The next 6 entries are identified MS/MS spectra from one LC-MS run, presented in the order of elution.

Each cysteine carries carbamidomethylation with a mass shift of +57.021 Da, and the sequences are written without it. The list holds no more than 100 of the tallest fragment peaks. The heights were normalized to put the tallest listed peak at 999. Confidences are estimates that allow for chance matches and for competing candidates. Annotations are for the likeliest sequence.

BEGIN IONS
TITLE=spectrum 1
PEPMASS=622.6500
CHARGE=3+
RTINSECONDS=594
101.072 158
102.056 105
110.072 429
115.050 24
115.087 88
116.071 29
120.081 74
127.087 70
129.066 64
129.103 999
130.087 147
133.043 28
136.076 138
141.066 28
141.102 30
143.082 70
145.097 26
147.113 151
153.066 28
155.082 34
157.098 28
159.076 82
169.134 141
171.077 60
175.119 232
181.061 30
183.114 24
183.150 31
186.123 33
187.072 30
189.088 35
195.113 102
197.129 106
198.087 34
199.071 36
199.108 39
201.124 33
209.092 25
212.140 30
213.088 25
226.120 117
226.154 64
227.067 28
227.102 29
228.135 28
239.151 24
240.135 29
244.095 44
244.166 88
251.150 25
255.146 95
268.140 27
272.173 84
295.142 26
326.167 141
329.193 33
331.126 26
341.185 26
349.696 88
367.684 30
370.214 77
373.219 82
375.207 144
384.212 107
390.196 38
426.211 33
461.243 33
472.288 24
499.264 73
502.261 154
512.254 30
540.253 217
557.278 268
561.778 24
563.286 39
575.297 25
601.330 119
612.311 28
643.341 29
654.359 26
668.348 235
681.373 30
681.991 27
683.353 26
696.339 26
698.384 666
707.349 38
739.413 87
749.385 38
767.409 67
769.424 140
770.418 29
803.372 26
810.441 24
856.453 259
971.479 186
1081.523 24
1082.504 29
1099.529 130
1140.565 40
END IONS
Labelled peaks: y1+ +R (175.119), y2+ +P (272.173), y3+ +T (373.219), y4+ +E (502.261), y5+ +V (601.330), y6+ +P (698.384), y6++ (349.696), y7+ +A (769.424), y8+ +S (856.453), y9+ +D (971.479), y10+ +Q (1099.529), b2+ +(-17.03)-QR (268.140), b4+ +AS (426.211), b5+ +N (540.253), b6+ +K (668.348), b7+ +V (767.409), b7++ (384.212), y2-NH3+ (255.146), y6-NH3++ (341.185), y10-H2O+ (1081.523), y10-NH3+ (1082.504), b6-NH3++ (326.167), b7-H2O++ (375.207), a5+ (512.254), int(QDS) (331.126), Q immonium (101.072), E immonium (102.056)
Possible peptides:
1) (-17.03)-QRASNKVQDSAPVETPR (confidence 0.90)
Error: -5.9 ppm; Bond coverage: 14 of 16; Species: Homo sapiens

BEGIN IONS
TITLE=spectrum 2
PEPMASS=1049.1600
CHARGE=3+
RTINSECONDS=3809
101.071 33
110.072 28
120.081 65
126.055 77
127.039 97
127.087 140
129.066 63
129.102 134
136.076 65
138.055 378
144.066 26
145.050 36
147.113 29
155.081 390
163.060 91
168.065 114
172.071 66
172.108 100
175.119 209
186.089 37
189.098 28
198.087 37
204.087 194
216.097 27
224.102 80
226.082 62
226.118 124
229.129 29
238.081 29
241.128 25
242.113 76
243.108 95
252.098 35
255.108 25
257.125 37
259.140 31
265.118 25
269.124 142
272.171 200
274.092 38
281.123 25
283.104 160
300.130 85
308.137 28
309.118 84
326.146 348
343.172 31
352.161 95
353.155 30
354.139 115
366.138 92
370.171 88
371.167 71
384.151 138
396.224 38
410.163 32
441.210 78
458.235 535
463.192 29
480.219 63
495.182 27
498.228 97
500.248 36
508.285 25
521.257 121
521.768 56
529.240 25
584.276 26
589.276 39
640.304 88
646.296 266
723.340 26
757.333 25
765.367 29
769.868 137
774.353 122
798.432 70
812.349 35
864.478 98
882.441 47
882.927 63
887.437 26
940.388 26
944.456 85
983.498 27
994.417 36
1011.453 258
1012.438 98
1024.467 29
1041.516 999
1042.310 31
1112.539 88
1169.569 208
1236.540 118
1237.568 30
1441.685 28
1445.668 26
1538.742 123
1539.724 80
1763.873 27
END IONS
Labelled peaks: y1+ +R (175.119), y4+ +PGE (458.235), y5+ +M (589.276), y6+ +G (646.296), y7+ +Q (774.353), y8+ +L (887.437), y9+ +G (944.456), y10+ +P (1041.516), y10++ (521.257), y11+ +A (1112.539), y12+ +G (1169.569), y15+ +GSQ (1441.685), y16+ +P (1538.742), y16++ (769.868), b2+ +GA (129.066), b3+ +N (243.108), b4+ +G (300.130), b5+ +A (371.167), y3-H2O+ (343.172), y4-NH3+ (441.210), y7-NH3+ (757.333), y13-H2O++ (640.304), b3-NH3+ (226.082), b4-NH3+ (283.104), b5-H2O+ (353.155), b5-NH3+ (354.139), b15-NH3+ (1236.540), a2+ (101.071), int(PG-CO) (127.087), int(PG) (155.081), int(NG) (172.071), int(AN) (186.089), int(SQ-H2O) (198.087), int(SQ) (216.097), int(PGS-H2O) (224.102), int(GAP) (226.118), int(PGS) (242.113), int(QGA) (257.125), int(PGN) (269.124), int(PGSQ) (370.171), int(PGND) (384.151), int(PGLQ) (396.224), int(PGSQGA) (498.228)
Possible peptides:
1) GANGAPGNDGAKGDAGAPGAPGSQGAPGLQGMPGER isolated at M+1 (confidence 0.85)
2) something else (confidence 0.15)
Bond coverage: 16 of 35; Species: Homo sapiens

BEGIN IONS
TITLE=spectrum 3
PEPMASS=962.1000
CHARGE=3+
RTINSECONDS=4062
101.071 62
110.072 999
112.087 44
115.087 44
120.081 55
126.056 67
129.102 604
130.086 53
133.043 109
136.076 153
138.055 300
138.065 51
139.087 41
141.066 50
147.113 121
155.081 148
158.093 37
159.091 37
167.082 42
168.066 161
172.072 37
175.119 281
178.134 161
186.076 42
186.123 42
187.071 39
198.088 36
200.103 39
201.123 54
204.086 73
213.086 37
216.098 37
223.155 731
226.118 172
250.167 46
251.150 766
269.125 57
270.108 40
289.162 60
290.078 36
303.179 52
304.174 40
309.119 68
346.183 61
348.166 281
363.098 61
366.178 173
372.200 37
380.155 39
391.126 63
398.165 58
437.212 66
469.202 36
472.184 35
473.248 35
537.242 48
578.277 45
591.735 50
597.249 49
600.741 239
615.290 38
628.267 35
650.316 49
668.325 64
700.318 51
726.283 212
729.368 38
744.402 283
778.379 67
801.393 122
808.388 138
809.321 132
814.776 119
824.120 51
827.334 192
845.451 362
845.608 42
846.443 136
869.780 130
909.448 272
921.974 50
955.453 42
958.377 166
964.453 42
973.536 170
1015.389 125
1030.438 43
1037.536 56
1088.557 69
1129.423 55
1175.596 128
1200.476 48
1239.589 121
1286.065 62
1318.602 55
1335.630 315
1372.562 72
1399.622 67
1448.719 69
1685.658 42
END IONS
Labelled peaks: y1+ +R (175.119), y2+ +N (289.162), y4+ +TM(+15.99) (537.242), y4++ (269.125), y5+ +L (650.316), y7+ +GT (808.388), y8+ +T (909.448), y9+ +K (1037.536), y11+ +SD (1239.589), y12+ +C (1399.622), y12++ (700.318), b2+ +HL (251.150), b3+ +D (366.178), b4+ +A (437.212), b5+ +C (597.249), b6+ +E (726.283), b7+ +T (827.334), b8+ +M (958.377), b9+ +G (1015.389), b10+ +N (1129.423), b11+ +A (1200.476), b11++ (600.741), b13+ +TA (1372.562), y1-NH3+ (158.093), y3-CH4SO+ (372.200), y4-CH4SO+ (473.248), y7-CH4SO+ (744.402), y8-CH4SO+ (845.451), y9-CH4SO+ (973.536), y11-CH4SO+ (1175.596), y12-CH4SO+ (1335.630), y13-CH4SO+ (1448.719), y18-NH3++ (955.453), b3-H2O+ (348.166), b7-H2O+ (809.321), b11-H2O++ (591.735), b19-NH3++ (1030.438), a2+ (223.155), int(GN) (172.072), int(DA) (187.071), int(CE) (290.078), int(CSD) (363.098), int(CET) (391.126), H immonium (110.072), R-NH3 immonium (112.087), C(cam) immonium (133.043)
Possible peptides:
1) HLDACETMGNATAICSDKTGTLTM(+15.99)NR (confidence 0.99)
Error: +5.6 ppm; Bond coverage: 20 of 25

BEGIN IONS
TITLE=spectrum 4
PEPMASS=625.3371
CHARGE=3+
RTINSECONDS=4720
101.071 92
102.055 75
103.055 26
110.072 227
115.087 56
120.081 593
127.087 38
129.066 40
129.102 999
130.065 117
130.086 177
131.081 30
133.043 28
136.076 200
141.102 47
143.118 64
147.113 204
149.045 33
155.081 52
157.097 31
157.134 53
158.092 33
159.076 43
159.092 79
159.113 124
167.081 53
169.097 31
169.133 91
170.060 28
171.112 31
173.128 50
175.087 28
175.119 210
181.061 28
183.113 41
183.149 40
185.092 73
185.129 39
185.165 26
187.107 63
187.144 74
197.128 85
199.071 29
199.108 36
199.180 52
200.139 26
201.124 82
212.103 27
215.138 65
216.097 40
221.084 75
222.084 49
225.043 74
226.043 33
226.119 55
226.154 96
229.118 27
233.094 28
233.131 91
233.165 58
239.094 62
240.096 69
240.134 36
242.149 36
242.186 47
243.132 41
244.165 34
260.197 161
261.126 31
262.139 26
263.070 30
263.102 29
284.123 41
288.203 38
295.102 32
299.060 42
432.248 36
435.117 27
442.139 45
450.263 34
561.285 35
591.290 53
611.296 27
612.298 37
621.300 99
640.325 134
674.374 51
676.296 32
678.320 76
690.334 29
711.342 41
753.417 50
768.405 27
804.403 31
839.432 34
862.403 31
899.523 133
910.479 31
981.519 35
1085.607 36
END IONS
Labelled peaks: y1+ +K (147.113), y2+ +L (260.197), y4+ +GD (432.248), y5+ +E (561.285), y6+ +L (674.374), y8+ +PK (899.523), y8++ (450.263), y10+ +SV (1085.607), b2+ +IK (242.186), b6+ (676.296), y1-H2O+ (129.102), y1-NH3+ (130.086), b3-H2O++ (141.102), b4-NH3++ (199.108), b6-CH4SO+ (612.298), E immonium (102.055)
Possible peptides:
1) IKGDM(+15.99)DISVPKLEGDLK (confidence 0.90)
Error: +1.5 ppm; Bond coverage: 9 of 16; Species: Homo sapiens

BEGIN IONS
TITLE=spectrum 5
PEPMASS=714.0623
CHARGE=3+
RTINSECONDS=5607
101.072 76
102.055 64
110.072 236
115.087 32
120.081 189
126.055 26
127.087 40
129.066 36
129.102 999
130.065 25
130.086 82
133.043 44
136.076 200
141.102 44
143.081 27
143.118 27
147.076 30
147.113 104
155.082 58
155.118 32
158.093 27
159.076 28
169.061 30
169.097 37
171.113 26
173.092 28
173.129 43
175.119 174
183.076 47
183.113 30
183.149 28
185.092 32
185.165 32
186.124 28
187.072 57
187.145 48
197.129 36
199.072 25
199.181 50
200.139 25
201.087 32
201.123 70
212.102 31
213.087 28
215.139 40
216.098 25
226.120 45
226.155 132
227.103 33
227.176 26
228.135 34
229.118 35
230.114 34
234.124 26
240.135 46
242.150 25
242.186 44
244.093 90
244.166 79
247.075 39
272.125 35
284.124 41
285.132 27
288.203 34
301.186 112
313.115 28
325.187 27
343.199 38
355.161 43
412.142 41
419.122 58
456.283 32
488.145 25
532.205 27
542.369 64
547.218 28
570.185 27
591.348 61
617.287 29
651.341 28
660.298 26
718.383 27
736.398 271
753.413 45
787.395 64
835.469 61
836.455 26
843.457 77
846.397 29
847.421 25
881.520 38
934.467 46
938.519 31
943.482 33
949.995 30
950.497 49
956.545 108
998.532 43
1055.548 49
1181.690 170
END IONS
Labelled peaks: y1+ +K (147.113), y2+ +P (244.166), y3+ +G (301.186), y5+ +LK (542.369), y8+ +EGD (843.457), y9+ +L (956.545), y11+ +PK (1181.690), y11++ (591.348), y18++ (949.995), b2+ +IK (242.186), b6+ (660.298), y1-H2O+ (129.102), y1-NH3+ (130.086), y2-H2O+ (226.155), y9-H2O+ (938.519), b3-H2O++ (141.102), E immonium (102.055), y18++ M+1 (950.497)
Possible peptides:
1) IKGDMDISVPKLEGDLKGPK (confidence 0.90)
Error: +1.9 ppm; Bond coverage: 9 of 19; Species: Homo sapiens

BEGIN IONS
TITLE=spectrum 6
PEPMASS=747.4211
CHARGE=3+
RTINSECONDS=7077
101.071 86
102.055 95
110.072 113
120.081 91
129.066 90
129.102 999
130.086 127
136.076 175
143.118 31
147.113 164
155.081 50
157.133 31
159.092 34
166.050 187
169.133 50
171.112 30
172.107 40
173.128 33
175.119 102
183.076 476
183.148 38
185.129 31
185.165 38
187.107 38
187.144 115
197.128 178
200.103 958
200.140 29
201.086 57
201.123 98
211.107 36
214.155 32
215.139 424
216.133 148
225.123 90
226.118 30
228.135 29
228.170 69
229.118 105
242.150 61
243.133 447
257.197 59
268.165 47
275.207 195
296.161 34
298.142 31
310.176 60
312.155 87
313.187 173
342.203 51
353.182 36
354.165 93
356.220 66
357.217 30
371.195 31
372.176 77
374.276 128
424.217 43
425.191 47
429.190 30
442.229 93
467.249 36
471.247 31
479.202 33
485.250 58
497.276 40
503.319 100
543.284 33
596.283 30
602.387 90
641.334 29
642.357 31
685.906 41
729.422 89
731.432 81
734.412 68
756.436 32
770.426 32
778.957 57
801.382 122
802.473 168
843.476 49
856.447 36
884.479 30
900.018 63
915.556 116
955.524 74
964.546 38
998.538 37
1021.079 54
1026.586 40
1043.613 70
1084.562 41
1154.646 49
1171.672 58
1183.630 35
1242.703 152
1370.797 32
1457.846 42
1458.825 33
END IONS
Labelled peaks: y1+ +K (147.113), y2+ +K (275.207), y3+ +V (374.276), y4+ +E (503.319), y5+ +V (602.387), y6+ +E (731.432), y7+ +A (802.473), y8+ +L (915.556), y9+ +Q (1043.613), y10+ +Q (1171.672), y11+ +A (1242.703), y12+ +K (1370.797), y12++ (685.906), y13+ +S (1457.846), y13++ (729.422), y14++ +V (778.957), y15++ +E (843.476), y16++ +L (900.018), y17++ +E (964.546), y18++ +L (1021.079), b2+ +AQ (200.103), b3+ +L (313.187), b4+ +E (442.229), b9+ (998.538), y1-H2O+ (129.102), y1-NH3+ (130.086), y2-H2O+ (257.197), y6-H2O++ (357.217), y9-NH3+ (1026.586), y10-NH3+ (1154.646), y17-H2O++ (955.524), b2-NH3+ (183.076), b3-NH3+ (296.161), b4-H2O+ (424.217), a2+ (172.107), int(LA-CO) (157.133), int(LA) (185.129), int(VS) (187.107), int(KA) (200.140), int(AE) (201.086), int(EV-CO) (201.123), int(EV-H2O) (211.107), int(QL-CO) (214.155), int(LE-CO) (215.139), int(SK) (216.133), int(LE-H2O) (225.123), int(VK) (228.170), int(EV) (229.118), int(QL) (242.150), int(LE) (243.133), int(LEV) (342.203), int(QLE-H2O) (353.182), int(ELE-H2O) (354.165), int(LEL) (356.220), int(QLE) (371.195), int(ELE) (372.176), int(ELEV) (471.247), Q immonium (101.071), E immonium (102.055)
Possible peptides:
1) AQLELEVSKAQQLAEVEVKK (confidence 0.99)
Error: -0.4 ppm; Bond coverage: 18 of 19; Species: Homo sapiens

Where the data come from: Sample from Homo sapiens. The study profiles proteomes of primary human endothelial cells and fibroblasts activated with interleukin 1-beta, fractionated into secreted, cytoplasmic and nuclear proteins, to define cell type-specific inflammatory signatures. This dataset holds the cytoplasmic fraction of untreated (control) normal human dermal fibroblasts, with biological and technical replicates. Experimental condition: material: primary fibroblasts; treatment: untreated control; extract: cytoplasmic fraction; method: LC-MS/MS data-dependent, Q Exactive, label-free. The sample was digested using trypsin. The spectra were recorded with HCD fragmentation.